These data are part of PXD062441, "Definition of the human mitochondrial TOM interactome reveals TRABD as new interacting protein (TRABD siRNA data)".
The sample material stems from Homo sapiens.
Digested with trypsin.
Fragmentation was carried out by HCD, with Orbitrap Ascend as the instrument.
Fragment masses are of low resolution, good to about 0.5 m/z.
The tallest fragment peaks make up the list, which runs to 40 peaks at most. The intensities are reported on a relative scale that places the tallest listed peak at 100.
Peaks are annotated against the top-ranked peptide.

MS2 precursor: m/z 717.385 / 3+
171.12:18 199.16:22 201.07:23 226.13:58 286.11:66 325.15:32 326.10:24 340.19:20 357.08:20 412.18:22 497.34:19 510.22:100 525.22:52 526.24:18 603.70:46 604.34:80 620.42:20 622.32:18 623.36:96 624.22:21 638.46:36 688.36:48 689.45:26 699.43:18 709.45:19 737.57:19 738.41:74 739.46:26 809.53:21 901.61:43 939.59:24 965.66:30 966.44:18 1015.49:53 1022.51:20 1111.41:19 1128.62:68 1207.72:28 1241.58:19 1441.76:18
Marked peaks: y4 = 510.22, y5 = 623.36, y6 = 738.41, y7 = 901.61, y8 = 1015.49, y9 = 1128.62, y10 = 1241.58, y12 = 1441.76, b2 = 171.12, b3 = 286.11, b7 = 709.45, b10 = 1022.51, y5 isotope = 624.22, y6 isotope = 739.46
Putative peptide: GLDVPQVSLIINYDLPNNR(+10) - almost certain, 99%
Mods: a heavy SILAC label on R19 | Chemical formula: C89[13C]6H154N22[15N]4O30 | Monoisotopic mass: 2149.1407 Da | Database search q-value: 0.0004 | From protein: Eukaryotic initiation factor 4A-III (EIF4A3, P38919) | Position in protein: 340-358 | Species: Homo sapiens